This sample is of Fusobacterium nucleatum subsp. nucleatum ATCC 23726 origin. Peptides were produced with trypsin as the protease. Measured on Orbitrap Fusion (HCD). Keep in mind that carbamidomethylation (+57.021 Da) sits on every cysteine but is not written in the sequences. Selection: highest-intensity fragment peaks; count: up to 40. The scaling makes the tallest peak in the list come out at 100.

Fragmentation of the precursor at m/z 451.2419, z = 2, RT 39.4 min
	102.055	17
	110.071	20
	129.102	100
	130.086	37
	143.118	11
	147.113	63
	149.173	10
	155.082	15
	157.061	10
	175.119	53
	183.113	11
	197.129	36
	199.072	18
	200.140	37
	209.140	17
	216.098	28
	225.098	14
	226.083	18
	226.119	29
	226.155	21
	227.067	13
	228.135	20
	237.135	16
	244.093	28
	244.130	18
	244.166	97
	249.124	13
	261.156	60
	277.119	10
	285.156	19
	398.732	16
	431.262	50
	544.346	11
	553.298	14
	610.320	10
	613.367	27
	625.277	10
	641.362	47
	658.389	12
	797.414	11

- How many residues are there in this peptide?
  Number of residues: 8.

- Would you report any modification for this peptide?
  No, nothing to report.

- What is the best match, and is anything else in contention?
  NENIGINK
Conf.: very high, 99%

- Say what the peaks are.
  129.102 y1-H2O, 147.113 y1, 261.156 y2, 431.262 y4, 641.362 y6-NH3, 130.086 y1-NH3, 216.098 a2, 244.093 b2, 285.156 int. NIG, 244.130 y2-NH3, 226.083 b2-H2O, 102.055 imm E, 227.067 b2-NH3, 658.389 y6, 544.346 y5

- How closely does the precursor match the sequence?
  Error +3.0 ppm vs. calculated m/z 451.2405.

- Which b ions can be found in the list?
  b2.

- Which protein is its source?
  ABC transporter, substrate-binding protein, family 5 (HMPREF0397_0075, D5RA40), residues 472 to 479.

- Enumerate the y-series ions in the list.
  y1, y2, y4, y5 and y6.